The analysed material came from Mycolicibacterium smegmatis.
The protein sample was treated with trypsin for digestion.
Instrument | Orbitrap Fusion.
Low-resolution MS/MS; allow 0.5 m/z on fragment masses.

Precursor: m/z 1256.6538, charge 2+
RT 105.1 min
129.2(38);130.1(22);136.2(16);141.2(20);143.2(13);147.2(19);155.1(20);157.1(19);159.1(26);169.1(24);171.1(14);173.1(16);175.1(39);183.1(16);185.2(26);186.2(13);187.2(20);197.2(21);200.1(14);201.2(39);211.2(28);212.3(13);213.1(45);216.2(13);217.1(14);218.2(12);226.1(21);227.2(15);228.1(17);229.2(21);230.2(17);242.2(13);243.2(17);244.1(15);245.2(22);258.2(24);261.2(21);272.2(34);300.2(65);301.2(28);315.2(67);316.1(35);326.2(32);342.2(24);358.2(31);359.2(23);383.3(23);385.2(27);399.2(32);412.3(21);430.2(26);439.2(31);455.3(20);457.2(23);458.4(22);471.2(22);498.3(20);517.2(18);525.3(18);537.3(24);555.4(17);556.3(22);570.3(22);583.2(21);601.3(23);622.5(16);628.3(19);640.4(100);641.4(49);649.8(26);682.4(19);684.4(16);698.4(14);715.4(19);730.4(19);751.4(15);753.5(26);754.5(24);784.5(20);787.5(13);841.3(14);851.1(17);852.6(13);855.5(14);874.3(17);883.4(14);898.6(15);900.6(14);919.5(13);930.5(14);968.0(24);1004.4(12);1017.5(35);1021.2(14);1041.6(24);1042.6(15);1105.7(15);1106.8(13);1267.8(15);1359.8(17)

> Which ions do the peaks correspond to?
y6 640.4
y3 315.2
b2 300.2
y6 13C 641.4
y2-NH3 201.2
y1-H2O 129.2
a2 272.2
b3 399.2
y4 430.2
imm. W 159.1
y7 753.5
y1 147.2
b6 730.4
y5-H2O 525.3
y13 1267.8
b8 900.6
y2-H2O 200.1
y8 852.6
b7 787.5
y2 218.2

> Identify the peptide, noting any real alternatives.
1. IWVTDDGLVVM[Oxidation]ASEAGVLPLDPAK 99%

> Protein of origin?
Ferredoxin-dependent glutamate synthase 1 (MSMEG_6459, A0R684), residues 387 to 410 (other genes whose proteins hold it: 1).

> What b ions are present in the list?
b2, b3, b6, b7 and b8.

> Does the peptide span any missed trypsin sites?
None.

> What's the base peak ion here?
The peak at m/z 640.4 belongs to y6, i.e. the last 6 residues (PLDPAK), charge 1+.